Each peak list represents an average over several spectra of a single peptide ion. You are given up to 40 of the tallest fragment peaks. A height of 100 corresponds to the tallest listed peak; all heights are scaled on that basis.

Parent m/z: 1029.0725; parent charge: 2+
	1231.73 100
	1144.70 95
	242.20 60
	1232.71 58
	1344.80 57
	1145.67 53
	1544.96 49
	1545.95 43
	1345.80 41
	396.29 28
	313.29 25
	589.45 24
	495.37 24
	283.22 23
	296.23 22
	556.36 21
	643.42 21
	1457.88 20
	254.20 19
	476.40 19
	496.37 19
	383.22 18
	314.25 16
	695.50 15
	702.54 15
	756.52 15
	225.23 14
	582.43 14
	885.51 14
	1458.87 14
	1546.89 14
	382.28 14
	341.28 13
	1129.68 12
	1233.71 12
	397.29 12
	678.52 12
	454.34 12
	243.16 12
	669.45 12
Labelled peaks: 225.23 b2-NH3, 242.20 b2, 296.23 b3-NH3, 313.29 b3, 396.29 b4-H2O, 476.40 y4, 495.37 b5-H2O, 582.43 b6-H2O, 589.45 y5, 695.50 b7-H2O, 702.54 y6, 1144.70 y10, 1145.67 y10 13C, 1231.73 y11, 1232.71 y11 13C, 1344.80 y12, 1345.80 y12 13C, 1457.88 y13, 1458.87 y13 13C, 1544.96 y14, 1545.95 y14 13C
Putative peptide: LQATVSLLSPSEEIIESLK
Confidence: 99%
Modifications: none
Theoretical neutral mass: 2056.1304 Da

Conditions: The material is from Zea mays. The data were collected using HCD fragmentation. The fragment scans are low resolution (about ±0.5 m/z).